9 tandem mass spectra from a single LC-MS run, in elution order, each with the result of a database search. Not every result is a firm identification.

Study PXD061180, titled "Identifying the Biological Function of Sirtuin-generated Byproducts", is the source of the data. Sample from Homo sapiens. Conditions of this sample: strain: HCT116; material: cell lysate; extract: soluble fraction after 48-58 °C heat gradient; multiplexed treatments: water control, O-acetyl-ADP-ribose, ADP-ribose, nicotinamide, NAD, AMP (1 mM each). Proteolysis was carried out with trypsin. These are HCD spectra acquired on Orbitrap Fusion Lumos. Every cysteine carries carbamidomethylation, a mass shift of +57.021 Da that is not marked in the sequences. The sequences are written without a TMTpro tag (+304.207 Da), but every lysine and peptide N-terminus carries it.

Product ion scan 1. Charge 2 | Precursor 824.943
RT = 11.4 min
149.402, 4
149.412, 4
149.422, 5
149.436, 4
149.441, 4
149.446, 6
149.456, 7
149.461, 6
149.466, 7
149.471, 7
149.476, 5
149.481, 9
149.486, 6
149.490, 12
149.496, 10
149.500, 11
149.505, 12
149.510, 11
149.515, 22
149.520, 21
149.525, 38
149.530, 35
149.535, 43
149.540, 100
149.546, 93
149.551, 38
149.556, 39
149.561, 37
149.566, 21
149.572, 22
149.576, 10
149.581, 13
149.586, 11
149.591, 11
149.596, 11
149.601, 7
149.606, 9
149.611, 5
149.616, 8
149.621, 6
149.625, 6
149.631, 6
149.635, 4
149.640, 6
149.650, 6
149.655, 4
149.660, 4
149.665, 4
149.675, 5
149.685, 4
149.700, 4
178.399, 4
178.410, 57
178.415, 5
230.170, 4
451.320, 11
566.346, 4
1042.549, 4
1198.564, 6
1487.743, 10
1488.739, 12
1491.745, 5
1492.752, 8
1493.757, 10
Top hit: SSQGASNFDK
Est. probability: 90%
Theoretical neutral mass: 1647.8713 Da
Identified fragments: {"y1+": 451.320, "y2+": 566.346, "y7+": 1042.549, "b9+": 1198.564}

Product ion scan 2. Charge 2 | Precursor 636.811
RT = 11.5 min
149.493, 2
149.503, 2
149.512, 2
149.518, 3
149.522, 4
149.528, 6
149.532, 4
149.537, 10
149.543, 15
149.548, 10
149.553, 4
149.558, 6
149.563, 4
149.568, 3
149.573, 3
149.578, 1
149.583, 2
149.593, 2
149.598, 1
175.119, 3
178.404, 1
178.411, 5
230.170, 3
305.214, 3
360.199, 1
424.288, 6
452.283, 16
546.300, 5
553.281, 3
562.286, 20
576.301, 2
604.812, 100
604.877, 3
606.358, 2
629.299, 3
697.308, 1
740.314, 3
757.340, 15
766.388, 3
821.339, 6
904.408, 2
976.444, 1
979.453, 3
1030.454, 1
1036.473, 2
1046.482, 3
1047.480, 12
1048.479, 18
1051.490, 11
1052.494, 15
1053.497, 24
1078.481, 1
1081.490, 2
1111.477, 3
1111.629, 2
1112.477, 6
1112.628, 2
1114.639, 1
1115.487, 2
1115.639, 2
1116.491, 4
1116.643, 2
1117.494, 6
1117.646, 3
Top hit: FPGCM(ox)QGR
Est. probability: 90%
Theoretical neutral mass: 1271.6076 Da
Identified fragments: {"y1+": 175.119, "y3+": 360.199, "y7+": 821.339, "b1+": 452.283, "b3+": 606.358, "b4+": 766.388, "y7-CH4SO+": 757.340, "a1+": 424.288, "precursor-CH4SO++": 604.812, "whole tag": 305.214}

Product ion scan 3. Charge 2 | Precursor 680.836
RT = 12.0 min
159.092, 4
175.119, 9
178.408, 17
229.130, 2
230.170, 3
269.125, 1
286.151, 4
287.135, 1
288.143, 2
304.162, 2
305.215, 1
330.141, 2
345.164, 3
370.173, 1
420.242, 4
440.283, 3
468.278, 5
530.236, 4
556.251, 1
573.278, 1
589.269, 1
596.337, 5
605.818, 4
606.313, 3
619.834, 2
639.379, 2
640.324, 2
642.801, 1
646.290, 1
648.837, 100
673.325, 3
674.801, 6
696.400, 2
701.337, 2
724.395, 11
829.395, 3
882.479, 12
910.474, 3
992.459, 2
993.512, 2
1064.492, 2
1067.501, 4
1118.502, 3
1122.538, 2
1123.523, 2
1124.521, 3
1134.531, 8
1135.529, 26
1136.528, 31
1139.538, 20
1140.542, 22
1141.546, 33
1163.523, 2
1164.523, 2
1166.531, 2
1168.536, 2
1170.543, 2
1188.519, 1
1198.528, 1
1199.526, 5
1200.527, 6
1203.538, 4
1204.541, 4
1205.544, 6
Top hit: YQQWM(ox)ER
Est. probability: 90%
Theoretical neutral mass: 1359.6566 Da
Identified fragments: {"y1+": 175.119, "y2+": 304.162, "b1+": 468.278, "b2+": 596.337, "b3+": 724.395, "b4+": 910.474, "y2-H2O+": 286.151, "y2-NH3+": 287.135, "y4-CH4SO+": 573.278, "y5-CH4SO+": 701.337, "y6-CH4SO+": 829.395, "b5-CH4SO+": 993.512, "b6-H2O+": 1168.536, "a1+": 440.283, "a3+": 696.400, "a4+": 882.479, "precursor-CH4SO++": 648.837, "Imm-W": 159.092, "whole tag": 305.215}

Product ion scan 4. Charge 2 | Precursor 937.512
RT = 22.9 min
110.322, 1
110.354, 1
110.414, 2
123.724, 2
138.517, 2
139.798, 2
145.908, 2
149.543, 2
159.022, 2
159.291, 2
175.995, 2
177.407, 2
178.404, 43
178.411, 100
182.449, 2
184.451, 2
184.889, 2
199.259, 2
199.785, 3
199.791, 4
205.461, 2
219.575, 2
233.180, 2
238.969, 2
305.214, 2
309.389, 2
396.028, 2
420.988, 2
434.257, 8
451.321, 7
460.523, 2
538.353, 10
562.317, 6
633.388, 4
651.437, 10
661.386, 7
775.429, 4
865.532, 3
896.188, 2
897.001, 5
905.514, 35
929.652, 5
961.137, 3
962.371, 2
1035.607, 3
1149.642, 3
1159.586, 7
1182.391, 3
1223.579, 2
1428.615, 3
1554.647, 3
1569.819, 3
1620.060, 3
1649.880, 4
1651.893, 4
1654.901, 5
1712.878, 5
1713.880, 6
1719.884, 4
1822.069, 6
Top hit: EQVNSM(ox)VDISK
Est. probability: 99%
Theoretical neutral mass: 1873.0112 Da
Identified fragments: {"y1+": 451.321, "y2+": 538.353, "y3+": 651.437, "y5+": 865.532, "b1+": 434.257, "b2+": 562.317, "b3+": 661.386, "b4+": 775.429, "y7-CH4SO+": 1035.607, "y8-CH4SO+": 1149.642, "b8-CH4SO+": 1159.586, "a3+": 633.388, "precursor-CH4SO++": 905.514, "whole tag": 305.214}

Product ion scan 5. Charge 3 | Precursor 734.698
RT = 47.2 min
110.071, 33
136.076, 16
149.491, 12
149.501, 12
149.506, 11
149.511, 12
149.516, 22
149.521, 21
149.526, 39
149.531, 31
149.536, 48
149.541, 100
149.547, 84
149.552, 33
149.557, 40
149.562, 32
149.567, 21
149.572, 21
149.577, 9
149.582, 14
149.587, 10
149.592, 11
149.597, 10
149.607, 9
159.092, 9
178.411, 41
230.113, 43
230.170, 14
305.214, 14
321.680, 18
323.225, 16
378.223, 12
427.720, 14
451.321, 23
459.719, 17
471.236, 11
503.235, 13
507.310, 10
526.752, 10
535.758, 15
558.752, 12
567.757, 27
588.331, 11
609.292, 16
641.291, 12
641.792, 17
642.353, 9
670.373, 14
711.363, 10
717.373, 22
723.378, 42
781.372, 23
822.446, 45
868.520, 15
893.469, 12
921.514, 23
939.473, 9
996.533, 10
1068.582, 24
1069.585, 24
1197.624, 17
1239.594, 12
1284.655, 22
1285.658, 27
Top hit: M(ox)AEEHSEFVVGFISGSR
Est. probability: 90%
Theoretical neutral mass: 2201.0748 Da
Identified fragments: {"y7+": 723.378, "y8+": 822.446, "y9+": 921.514, "y10+": 1068.582, "y11+": 1197.624, "y12+": 1284.655, "y13++": 711.363, "b4+": 781.372, "b5++": 459.719, "b6++": 503.235, "b7++": 567.757, "b8++": 641.291, "b3-CH4SO+": 588.331, "b4-CH4SO+": 717.373, "b7-H2O++": 558.752, "Imm-H": 110.071, "whole tag": 305.214, "b8++ M+1": 641.792, "y10+ M+1": 1069.585, "y12+ M+1": 1285.658}

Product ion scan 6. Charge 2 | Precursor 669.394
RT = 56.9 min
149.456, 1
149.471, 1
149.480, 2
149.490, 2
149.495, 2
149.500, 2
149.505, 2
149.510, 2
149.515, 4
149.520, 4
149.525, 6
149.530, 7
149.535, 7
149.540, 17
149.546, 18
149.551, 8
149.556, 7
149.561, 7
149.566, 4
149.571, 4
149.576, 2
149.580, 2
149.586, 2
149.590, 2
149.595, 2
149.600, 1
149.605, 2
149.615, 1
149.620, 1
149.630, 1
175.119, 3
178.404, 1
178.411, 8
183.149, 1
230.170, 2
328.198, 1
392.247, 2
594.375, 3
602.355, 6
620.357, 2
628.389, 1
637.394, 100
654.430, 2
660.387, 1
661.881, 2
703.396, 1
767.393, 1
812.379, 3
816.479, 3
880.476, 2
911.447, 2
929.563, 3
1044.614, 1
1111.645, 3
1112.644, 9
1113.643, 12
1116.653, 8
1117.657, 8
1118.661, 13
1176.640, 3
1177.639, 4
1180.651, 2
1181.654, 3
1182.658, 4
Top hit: SVEM(ox)LILGR
Est. probability: 90%
Theoretical neutral mass: 1336.7709 Da
Identified fragments: {"y1+": 175.119, "b1+": 392.247, "b3+": 620.357, "b4+": 767.393, "b5+": 880.476, "y3-NH3+": 328.198, "y6-CH4SO+": 654.430, "b4-CH4SO+": 703.396, "b5-CH4SO+": 816.479, "b6-CH4SO+": 929.563, "precursor-CH4SO++": 637.394, "precursor-H2O++": 660.387}

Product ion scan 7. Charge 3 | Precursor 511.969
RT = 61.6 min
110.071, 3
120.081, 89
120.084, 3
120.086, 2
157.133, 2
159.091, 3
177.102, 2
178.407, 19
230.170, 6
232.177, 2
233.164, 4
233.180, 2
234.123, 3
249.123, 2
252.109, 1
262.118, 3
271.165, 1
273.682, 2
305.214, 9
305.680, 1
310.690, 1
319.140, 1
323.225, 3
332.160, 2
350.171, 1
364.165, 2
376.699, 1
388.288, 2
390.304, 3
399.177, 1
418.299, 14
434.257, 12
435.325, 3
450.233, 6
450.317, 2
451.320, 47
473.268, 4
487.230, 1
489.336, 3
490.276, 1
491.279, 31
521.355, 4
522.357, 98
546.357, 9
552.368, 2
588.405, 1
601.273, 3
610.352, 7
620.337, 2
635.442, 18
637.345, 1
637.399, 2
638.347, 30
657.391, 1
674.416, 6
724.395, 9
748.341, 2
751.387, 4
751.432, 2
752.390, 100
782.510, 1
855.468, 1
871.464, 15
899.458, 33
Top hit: EGFNFLAK
Est. probability: 99%
Theoretical neutral mass: 1532.8848 Da
Identified fragments: {"y1+": 451.320, "y2+": 522.357, "y3+": 635.442, "y4+": 782.510, "b1+": 434.257, "b2+": 491.279, "b3+": 638.347, "b4+": 752.390, "b5+": 899.458, "b2-H2O+": 473.268, "b3-H2O+": 620.337, "a3+": 610.352, "a4+": 724.395, "a5+": 871.464, "internal FN-CO": 234.123, "internal FN": 262.118, "internal GFN": 319.140, "Imm-F": 120.081, "whole tag": 305.214}

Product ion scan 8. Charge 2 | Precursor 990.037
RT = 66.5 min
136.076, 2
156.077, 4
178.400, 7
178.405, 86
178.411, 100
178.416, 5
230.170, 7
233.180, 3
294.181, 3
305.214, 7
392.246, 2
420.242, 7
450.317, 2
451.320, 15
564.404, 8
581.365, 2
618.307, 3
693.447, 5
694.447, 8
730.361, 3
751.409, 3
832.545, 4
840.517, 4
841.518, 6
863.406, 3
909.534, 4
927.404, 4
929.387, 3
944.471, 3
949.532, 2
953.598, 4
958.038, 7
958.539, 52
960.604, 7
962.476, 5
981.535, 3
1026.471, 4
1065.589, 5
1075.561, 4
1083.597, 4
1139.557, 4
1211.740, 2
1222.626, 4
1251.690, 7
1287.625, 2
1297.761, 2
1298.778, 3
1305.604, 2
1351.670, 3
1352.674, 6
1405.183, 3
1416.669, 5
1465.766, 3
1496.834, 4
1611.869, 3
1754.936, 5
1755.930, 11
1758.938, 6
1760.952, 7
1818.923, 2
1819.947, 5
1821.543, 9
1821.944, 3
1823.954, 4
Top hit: DM(ox)DSGTVLFEIK
Est. probability: 90%
Theoretical neutral mass: 1978.0578 Da
Identified fragments: {"y1+": 451.320, "y2+": 564.404, "y3+": 693.447, "y4+": 840.517, "y5+": 953.598, "y9+": 1297.761, "b1+": 420.242, "b6+": 927.404, "b7+": 1026.471, "b8+": 1139.557, "b3-CH4SO+": 618.307, "b6-CH4SO+": 863.406, "b7-CH4SO+": 962.476, "b8-CH4SO+": 1075.561, "b9-CH4SO+": 1222.626, "b10-CH4SO+": 1351.670, "a1+": 392.246, "precursor-CH4SO++": 958.038, "whole tag": 305.214}

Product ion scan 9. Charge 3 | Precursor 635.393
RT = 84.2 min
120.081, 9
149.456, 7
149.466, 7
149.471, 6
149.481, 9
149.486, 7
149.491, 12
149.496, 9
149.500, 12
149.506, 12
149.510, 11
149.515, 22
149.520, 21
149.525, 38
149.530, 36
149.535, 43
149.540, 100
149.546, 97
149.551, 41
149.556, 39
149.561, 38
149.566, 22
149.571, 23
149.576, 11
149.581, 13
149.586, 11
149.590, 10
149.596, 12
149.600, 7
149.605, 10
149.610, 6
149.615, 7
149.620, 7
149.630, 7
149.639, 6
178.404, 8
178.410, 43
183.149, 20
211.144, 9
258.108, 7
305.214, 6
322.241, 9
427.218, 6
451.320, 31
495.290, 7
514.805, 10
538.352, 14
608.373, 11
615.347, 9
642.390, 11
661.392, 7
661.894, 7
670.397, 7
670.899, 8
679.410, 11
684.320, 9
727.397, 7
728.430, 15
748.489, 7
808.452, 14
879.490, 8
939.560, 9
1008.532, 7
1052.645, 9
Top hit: LSHPLLEQLLPALR
Est. probability: 60%
Alternatives: something else (prob. 40%)
Identified fragments: {"y8+": 939.560, "y9+": 1052.645, "b3+": 642.390, "whole tag": 305.214}